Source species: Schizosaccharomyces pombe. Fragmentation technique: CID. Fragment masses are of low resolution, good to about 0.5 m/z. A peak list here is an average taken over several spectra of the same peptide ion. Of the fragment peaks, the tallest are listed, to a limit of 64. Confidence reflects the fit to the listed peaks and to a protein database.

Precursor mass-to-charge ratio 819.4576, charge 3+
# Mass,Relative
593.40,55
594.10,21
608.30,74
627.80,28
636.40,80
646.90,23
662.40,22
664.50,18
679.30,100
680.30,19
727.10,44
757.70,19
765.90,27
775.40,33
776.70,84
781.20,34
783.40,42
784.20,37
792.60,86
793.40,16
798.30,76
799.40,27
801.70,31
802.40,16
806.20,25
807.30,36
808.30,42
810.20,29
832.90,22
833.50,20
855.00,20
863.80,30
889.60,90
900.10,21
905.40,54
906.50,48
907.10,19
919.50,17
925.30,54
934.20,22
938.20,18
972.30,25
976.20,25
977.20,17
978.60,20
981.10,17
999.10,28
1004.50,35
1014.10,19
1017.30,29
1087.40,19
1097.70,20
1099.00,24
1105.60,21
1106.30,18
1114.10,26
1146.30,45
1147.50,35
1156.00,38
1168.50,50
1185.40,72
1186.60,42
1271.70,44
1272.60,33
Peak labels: 608.30 y5, 679.30 y6, 905.40 y8, 1004.50 y9, 1271.70 y12, 636.40 y12++, 807.30 y15++, 863.80 y16++, 727.10 b13++, 776.70 b14++, 832.90 b15++, 889.60 b16++, 925.30 b17++, 1156.00 b21++, 1099.00 b20++ or y20++, 680.30 y6 13C, 1272.60 y12 13C
First choice: FLNENLLQNVPGIVLIAM(+15.99)NSLK 0.99
Chemical formula: C111H186N28O32S
Monoisotopic mass: 2455.3509 Da
Share of listed intensity explained: 38%
Bond coverage: 9 of 21
From protein: Meiotically up-regulated gene 87 protein (mug87, O94418)
Position in protein: 772-793
Protein's organism: Schizosaccharomyces pombe